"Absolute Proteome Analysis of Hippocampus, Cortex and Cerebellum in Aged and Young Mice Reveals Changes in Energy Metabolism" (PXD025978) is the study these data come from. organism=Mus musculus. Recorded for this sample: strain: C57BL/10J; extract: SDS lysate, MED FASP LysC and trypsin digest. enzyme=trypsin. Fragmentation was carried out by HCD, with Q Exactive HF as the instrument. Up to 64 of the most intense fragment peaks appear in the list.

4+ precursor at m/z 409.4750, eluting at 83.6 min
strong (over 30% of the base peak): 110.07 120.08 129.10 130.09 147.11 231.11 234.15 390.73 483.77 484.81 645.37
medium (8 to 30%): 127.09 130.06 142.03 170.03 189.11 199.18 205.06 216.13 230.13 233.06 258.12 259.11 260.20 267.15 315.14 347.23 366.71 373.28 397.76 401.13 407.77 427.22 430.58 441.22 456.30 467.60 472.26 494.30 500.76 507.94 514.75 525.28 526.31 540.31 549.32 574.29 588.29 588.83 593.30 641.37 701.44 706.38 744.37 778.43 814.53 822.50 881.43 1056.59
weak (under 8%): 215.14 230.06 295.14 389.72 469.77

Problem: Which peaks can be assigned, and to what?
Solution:
110.07,imm(H)
120.08,imm(F)
129.10,y1-H2O
130.09,y1-NH3
147.11,y1
189.11,a2
205.06,internal CE-CO
216.13,y2-H2O
233.06,internal CE
234.15,y2
267.15,internal FF-CO
295.14,internal FF
347.23,y3
389.72,y6(2+)
430.58,y10(3+)
441.22,b4-H2O
494.30,y4
507.94,y12(3+)
588.83,y9(2+)
641.37,y5
645.37,y10(2+)
744.37,b6
778.43,y6

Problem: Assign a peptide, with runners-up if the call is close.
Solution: LCEIERIHFFLSK
Match confidence: 0.99
Competing matches: -

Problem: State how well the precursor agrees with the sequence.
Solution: Since the calculated m/z is 409.4735, the error works out to +3.6 ppm.

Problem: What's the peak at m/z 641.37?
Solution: m/z 641.37 is assigned as y5, that is, the last 5 residues (FFLSK), charge 1+.